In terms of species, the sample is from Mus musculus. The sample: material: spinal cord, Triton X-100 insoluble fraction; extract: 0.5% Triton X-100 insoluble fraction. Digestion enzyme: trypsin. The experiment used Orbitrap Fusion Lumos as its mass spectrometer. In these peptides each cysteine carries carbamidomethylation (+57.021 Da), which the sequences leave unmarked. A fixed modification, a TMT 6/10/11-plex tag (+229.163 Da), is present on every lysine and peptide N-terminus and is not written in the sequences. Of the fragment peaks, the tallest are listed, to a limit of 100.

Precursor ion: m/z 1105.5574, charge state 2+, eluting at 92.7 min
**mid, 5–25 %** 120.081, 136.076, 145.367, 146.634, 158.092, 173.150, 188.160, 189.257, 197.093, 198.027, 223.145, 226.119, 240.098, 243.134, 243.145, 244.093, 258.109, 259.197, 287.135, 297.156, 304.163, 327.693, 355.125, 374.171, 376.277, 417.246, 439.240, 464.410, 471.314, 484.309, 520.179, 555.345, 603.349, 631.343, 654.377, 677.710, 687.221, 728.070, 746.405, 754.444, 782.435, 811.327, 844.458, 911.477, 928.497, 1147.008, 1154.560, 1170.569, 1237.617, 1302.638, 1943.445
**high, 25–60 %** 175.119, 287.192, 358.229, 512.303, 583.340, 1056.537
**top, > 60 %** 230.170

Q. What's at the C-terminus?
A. Arginine, R.

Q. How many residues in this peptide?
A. Residue count: 17.

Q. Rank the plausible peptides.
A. GPQAAQEQDFYTVELER [very high]

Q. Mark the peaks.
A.
175.119,y1
304.163,y2
417.246,y3
746.405,y6
1056.537,y8
287.192,b1
512.303,b3
583.340,b4
654.377,b5
782.435,b6
911.477,b7
1154.560,b9
158.092,y1-NH3
287.135,y2-NH3
259.197,a1
484.309,a3
555.345,a4
754.444,a6
226.119,PQ internal
240.098,QE-H2O internal
243.134,EL internal
244.093,QD internal
258.109,QE internal
297.156,PQA internal
120.081,F immonium
136.076,Y immonium
230.170,whole tag

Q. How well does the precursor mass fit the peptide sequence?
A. The calculated m/z is 1105.5500, so the error is +6.7 ppm.

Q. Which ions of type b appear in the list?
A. b1, b3, b4, b5, b6, b7 and b9.

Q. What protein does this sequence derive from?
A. Membrane-associated guanylate kinase, WW and PDZ domain-containing protein 1 (Magi1, Q6RHR9), residues 1121 to 1137.

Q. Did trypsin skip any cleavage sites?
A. Zero.